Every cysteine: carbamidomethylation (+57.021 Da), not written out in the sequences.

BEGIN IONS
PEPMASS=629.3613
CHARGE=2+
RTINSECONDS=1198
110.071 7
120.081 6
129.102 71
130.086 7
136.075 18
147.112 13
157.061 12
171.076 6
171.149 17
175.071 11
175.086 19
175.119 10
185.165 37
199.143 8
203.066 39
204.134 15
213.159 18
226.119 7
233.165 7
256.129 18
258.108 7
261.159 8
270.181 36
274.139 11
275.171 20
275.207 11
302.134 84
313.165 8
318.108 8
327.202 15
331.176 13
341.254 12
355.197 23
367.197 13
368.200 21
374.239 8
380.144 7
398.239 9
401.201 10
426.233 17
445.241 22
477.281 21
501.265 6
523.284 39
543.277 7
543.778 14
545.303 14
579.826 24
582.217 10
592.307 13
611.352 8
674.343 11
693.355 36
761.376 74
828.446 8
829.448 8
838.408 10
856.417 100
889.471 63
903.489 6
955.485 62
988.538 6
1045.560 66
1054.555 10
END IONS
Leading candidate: VIGVKSEGEIAR (prob. 0.99)
PTMs: none
Calculated monoisotopic mass: 1256.7089 Da
Bond coverage: 8 of 11
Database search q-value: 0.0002
Stretches of unproven order: G8-A11
Peak identities: y7 at 761.376 | y10 at 1045.560 | y8 at 889.471 | y10++ at 523.284 | a2 at 185.165 | b3 at 270.181 | y11++ at 579.826 | y8++ at 445.241 | b2 at 213.159 | y5 at 545.303 | y6 at 674.343 | y1 at 175.119 | y9 at 988.538

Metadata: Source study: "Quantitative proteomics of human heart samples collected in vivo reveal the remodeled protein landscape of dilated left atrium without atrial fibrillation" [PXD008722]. Species sampled: Homo sapiens. Recorded for this sample: material: right atrium biopsy; clinical group: mitral valve regurgitation; fraction: 3. For digestion, trypsin was used. Mass spectrometer Q Exactive, fragmentation HCD.